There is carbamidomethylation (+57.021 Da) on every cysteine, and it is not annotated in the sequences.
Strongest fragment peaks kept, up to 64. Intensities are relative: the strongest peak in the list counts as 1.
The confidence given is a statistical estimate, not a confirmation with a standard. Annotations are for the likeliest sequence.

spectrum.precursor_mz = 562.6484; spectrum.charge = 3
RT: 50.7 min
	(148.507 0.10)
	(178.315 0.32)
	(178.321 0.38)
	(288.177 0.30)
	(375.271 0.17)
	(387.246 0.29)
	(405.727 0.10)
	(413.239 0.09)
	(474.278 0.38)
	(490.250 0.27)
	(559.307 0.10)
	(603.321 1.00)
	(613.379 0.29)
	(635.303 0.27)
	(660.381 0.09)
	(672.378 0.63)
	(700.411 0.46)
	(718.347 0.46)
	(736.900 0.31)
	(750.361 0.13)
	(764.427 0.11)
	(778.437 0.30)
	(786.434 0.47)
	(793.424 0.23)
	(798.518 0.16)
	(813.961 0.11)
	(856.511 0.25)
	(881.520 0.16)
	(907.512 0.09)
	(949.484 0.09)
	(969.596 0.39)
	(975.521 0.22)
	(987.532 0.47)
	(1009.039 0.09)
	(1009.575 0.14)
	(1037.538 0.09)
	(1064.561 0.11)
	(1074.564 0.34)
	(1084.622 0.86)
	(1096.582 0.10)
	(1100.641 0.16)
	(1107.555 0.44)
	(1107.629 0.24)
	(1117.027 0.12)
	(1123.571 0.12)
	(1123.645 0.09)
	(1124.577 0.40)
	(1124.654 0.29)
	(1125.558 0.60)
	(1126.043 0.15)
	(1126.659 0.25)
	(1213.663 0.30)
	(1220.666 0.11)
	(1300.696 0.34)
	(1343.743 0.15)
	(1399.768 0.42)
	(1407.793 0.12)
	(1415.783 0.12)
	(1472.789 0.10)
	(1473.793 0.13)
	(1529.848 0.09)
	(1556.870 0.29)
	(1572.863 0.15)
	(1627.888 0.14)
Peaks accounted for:
mz,ion
1100.641,y9
1415.783,y12 +VSE
613.379,z5
700.411,z6 +S
856.511,z7 +R
969.596,z8 +L
1084.622,z9 +D
1300.696,z11 +SE
1399.768,z12 +V
778.437,z13 2+ +R
288.177,c2 +NR
387.246,c3 +V
474.278,c4 +S
603.321,c5 +E
718.347,c6 +D
987.532,c8 +LR
1074.564,c9 +S
1343.743,c11 +RI
672.378,c11 2+
1472.789,c12 +E
736.900,c12 2+
1556.870,z13+H
1473.793,c12 13C
Proposed peptide: NRVSEDLRSRIEVL, 0.99
Modified residues: none
Formula: C70H124N24O24
Cleavages seen: 11 of 13
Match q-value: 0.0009
Order not shown by the fragments: R10-I11, V13-L14

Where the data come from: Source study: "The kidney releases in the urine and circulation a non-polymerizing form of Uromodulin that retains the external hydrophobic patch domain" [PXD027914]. The sample comes from Homo sapiens. Recorded for this sample: method: Orbitrap Fusion Lumos, chymotrypsin digest, EThcD. Digest: chymotrypsin. Ion dissociation was performed by EThcD.